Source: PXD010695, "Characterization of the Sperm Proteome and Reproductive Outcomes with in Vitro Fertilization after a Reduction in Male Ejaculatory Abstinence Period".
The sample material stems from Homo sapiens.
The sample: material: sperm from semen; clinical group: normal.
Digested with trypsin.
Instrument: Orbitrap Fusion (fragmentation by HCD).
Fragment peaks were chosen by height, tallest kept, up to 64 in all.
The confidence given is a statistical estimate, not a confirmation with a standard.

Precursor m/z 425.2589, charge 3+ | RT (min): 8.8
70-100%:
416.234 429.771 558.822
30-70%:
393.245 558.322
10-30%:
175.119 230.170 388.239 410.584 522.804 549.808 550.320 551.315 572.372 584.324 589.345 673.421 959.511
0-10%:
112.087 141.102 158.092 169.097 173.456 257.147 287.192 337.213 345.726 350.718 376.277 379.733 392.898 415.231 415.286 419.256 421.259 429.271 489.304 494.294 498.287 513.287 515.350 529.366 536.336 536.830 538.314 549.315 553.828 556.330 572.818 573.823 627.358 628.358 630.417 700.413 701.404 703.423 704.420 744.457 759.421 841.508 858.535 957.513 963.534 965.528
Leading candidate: [TMT6plex]-GEPATGK[TMT6plex]R - secure
PTMs: a TMT 6/10/11-plex tag on the N-terminus and a TMT 6/10/11-plex tag on K7
Elemental formula: C49[13C]8H98N14[15N]2O16
Precursor error: -0.6 ppm
Intensity explained: 46%
Cleavages seen: 5 of 7
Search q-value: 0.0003
From protein: Vesicle-fusing ATPase (NSF, P46459)
Organism: Homo sapiens
Observed mass: 1272.755 Da
Stretches of unproven order: T5-K7
Peak annotations:
175.12	y1
345.73	y4^2
858.54	y6
429.77	y6^2
494.29	y7^2
287.19	b1
416.23	b2
513.29	b3
584.32	b4
158.09	y1-NH3
515.35	y2-NH3
572.37	y3-NH3
673.42	y4-NH3
337.21	y4-NH3^2
744.46	y5-NH3
841.51	y6-NH3
421.26	y6-NH3^2
388.24	a2
556.33	a4
419.26	parent-H2O^3
141.10	internal PA-CO
169.10	internal PA
415.29	internal GK[TMT6plex]
112.09	immonium R-NH3
230.17	whole tag